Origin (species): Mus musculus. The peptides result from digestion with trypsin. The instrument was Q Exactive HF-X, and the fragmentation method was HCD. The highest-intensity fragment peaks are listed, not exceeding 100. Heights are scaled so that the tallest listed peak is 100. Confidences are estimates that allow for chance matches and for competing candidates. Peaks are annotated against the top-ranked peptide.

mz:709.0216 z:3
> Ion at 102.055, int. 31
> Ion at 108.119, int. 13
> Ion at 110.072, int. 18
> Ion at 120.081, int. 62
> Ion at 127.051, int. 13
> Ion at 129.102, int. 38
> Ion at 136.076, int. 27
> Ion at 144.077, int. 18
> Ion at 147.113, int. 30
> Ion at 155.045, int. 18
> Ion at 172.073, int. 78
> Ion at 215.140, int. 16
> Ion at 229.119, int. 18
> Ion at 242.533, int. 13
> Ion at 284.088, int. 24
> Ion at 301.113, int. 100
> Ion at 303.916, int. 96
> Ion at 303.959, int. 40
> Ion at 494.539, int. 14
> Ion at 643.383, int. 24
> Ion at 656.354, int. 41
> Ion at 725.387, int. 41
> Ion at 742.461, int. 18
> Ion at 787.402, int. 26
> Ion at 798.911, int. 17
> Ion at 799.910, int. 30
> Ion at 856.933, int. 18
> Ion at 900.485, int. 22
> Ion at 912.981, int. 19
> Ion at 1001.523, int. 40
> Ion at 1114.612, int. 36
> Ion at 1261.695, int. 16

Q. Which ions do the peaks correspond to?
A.
mz,ion
102.055,Imm-E
110.072,Imm-H
120.081,Imm-F
129.102,y1-18
144.077,a2
147.113,y1
155.045,b2-17
172.073,b2
215.140,internal-LT
229.119,internal-LD
284.088,b3-17
301.113,b3
656.354,y5
725.387,y12(2+)
787.402,y6
798.911,y13(2+)
900.485,y7
912.981,y15(2+)
1001.523,y8
1114.612,y9
1261.695,y10

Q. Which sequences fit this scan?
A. NGELDFSTFLTIMHMQIK (99%)

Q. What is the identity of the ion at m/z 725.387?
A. m/z 725.387, ion y12(2+), the last 12 residues (STFLTIMHMQIK), charge 2+.

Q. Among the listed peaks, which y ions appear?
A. y1, y5, y6, y7, y8, y9, y10, y12, y13 and y15.